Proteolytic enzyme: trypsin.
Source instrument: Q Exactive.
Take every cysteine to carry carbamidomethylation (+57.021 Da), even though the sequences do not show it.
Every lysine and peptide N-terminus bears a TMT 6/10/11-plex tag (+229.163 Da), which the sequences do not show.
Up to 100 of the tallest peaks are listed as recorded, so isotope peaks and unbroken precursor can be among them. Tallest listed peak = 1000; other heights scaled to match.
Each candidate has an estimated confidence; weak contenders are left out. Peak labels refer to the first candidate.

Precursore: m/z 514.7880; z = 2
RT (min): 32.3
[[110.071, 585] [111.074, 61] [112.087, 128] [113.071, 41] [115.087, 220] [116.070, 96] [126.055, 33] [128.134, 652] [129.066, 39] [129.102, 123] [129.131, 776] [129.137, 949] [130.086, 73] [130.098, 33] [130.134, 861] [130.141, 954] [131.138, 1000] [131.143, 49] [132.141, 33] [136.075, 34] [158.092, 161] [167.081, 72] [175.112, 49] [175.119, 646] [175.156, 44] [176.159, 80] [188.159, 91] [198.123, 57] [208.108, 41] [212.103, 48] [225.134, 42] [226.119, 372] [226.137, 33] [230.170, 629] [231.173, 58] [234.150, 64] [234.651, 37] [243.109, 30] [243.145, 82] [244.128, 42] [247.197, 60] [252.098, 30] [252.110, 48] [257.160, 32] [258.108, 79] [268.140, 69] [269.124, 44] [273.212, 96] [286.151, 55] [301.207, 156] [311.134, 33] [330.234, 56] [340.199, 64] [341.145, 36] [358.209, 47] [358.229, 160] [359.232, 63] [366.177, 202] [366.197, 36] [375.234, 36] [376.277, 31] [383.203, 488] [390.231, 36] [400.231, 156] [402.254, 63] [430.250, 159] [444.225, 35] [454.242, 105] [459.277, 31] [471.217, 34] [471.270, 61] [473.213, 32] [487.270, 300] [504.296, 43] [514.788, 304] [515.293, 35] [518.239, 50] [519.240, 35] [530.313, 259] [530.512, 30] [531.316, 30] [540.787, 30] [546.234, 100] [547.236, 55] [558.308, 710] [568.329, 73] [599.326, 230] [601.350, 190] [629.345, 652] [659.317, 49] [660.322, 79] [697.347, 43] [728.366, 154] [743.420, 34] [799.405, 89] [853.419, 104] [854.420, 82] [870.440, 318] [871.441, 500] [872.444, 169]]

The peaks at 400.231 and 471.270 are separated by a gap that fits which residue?
Observed 71.039, residue mass 71.037, matched to alanine (A).

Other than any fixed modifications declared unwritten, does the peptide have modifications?
No, there is none to report.

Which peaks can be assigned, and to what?
m/z 175.119: y1
m/z 400.231: y3
m/z 471.270: y4
m/z 599.326: y6
m/z 728.366: y7
m/z 301.207: b1
m/z 430.250: b2
m/z 487.270: b3
m/z 558.308: b4
m/z 629.345: b5
m/z 158.092: y1-NH3
m/z 286.151: y2-NH3
m/z 383.203: y3-NH3
m/z 454.242: y4-NH3
m/z 273.212: a1
m/z 402.254: a2
m/z 459.277: a3
m/z 530.313: a4
m/z 601.350: a5
m/z 514.788: precursor 2+
m/z 258.108: int(EGA)
m/z 112.087: R-NH3 immonium
m/z 230.170: cleaved tag
m/z 128.134: reporter ion
m/z 129.131: reporter ion
m/z 129.137: reporter ion
m/z 130.134: reporter ion
m/z 130.141: reporter ion
m/z 131.138: reporter ion
m/z 131.143: reporter ion
m/z 132.141: reporter ion 13C
m/z 231.173: cleaved tag 13C
m/z 515.293: precursor 2+ 13C
m/z 531.316: a4 13C

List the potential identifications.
{"AEGAAPQR": "99%"}

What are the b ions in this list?
b1, b2, b3, b4 and b5.

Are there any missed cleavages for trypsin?
Count: 0.

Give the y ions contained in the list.
y1, y3, y4, y6 and y7.